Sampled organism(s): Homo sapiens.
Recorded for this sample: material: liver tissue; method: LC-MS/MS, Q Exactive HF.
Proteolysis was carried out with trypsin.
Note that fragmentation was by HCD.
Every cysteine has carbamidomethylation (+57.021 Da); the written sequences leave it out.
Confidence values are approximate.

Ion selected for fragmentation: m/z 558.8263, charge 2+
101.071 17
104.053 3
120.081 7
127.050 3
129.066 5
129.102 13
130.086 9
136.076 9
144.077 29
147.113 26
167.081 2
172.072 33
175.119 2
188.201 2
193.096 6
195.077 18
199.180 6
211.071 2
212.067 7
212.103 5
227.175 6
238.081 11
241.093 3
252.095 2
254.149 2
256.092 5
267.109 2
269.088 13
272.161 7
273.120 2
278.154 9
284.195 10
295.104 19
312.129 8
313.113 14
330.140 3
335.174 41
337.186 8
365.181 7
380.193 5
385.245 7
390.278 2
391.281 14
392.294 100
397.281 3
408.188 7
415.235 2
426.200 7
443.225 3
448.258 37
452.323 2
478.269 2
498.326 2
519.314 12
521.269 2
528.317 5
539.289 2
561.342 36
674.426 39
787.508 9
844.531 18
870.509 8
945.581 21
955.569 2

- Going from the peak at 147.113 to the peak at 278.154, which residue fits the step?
  The peaks are 131.041 apart, matching methionine (M) with residue mass 131.040.

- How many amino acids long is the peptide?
  10 residues long.

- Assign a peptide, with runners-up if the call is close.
    [Carbamyl]-QTGLLLLGMK [99%]

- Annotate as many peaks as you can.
  y3+ 335.17 | y6+ 674.43 | y4+ 448.26 | y5+ 561.34 | b1+ 172.07 | a1+ 144.08 | y1+ 147.11 | y9+ 945.58 | y8+ 844.53 | imm Q 101.07 | b3-NH3+ 313.11 | y1-H2O+ 129.10 | internal-GLL 284.20 | y1-NH3+ 130.09 | y2+ 278.15 | y7+ 787.51 | b3-H2O+ 312.13 | b4-NH3+ 426.20 | internal-TGL 272.16 | internal-TGLL 385.25 | internal-LL 227.18 | internal-LL-CO 199.18 | b2-NH3+ 256.09 | imm M 104.05 | b4+ 443.23 | b3+ 330.14 | internal-GLLL 397.28 | internal-TGL-H2O 254.15 | b2+ 273.12 | internal-LLGM 415.24

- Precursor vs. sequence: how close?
  theoretical_mz=558.8259; error=+0.7 ppm.

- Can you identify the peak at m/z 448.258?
  The ion y4+ accounts for m/z 448.258: the last 4 residues (LGMK), charge 1+.

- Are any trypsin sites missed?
  No site was missed.